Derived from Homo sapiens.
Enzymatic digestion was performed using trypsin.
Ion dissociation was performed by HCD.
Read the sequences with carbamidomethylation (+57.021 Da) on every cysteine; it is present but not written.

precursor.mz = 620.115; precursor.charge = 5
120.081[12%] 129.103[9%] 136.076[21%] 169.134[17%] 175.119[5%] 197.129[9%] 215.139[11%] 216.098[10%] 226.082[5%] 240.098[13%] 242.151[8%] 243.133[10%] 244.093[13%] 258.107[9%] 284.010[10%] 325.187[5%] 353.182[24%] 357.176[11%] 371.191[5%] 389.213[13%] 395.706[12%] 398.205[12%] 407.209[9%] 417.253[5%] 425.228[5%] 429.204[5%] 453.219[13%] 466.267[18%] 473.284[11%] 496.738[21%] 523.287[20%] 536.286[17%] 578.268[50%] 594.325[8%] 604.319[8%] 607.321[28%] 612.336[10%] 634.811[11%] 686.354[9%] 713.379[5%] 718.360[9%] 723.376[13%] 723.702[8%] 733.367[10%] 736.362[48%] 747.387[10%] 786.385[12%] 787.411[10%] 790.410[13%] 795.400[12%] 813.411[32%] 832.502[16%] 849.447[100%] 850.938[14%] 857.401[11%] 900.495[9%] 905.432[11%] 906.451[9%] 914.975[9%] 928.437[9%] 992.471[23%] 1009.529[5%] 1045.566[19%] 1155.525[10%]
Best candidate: NEKLEGDAALNRLFQQIYSDGSDEVKR isolated at M+1
Confidence in the match: moderate
Runners-up: NEKLEGDAALN[Deamidated]RLFQQIYSDGSDEVKR - very low
Protein match: Protein SGT1 homolog (SUGT1, Q9Y2Z0) | Organism: Homo sapiens | Precursor neutral mass: 3095.539 Da (M+1 peak)
Fragment ions for the first candidate:
120.081[12%](imm F) 129.103[9%](none) 136.076[21%](imm Y) 169.134[17%](none) 175.119[5%](y1) 197.129[9%](none) 215.139[11%](none) 216.098[10%](a2) 226.082[5%](b2-18) 240.098[13%](none) 242.151[8%](none) 243.133[10%](none) 244.093[13%](b2) 258.107[9%](internal-DAA) 284.010[10%](none) 325.187[5%](none) 353.182[24%](none) 357.176[11%](none) 371.191[5%](internal-DAAL) 389.213[13%](none) 395.706[12%](y7(2+)) 398.205[12%](none) 407.209[9%](none) 417.253[5%](none) 425.228[5%](none) 429.204[5%](b8(2+)) 453.219[13%](y8(2+)) 466.267[18%](none) 473.284[11%](none) 496.738[21%](y9(2+)) 523.287[20%](none) 536.286[17%](none) 578.268[50%](y10(2+)) 594.325[8%](none) 604.319[8%](none) 607.321[28%](none) 612.336[10%](none) 634.811[11%](y11(2+)) 686.354[9%](none) 713.379[5%](none) 718.360[9%](none) 723.376[13%](y18(3+)) 723.702[8%](none) 733.367[10%](none) 736.362[48%](none) 747.387[10%](none) 786.385[12%](none) 787.411[10%](none) 790.410[13%](y7) 795.400[12%](none) 813.411[32%](none) 832.502[16%](none) 849.447[100%](none) 850.938[14%](none) 857.401[11%](b8) 900.495[9%](none) 905.432[11%](y8) 906.451[9%](none) 914.975[9%](none) 928.437[9%](b9) 992.471[23%](y9) 1009.529[5%](none) 1045.566[19%](none) 1155.525[10%](y10)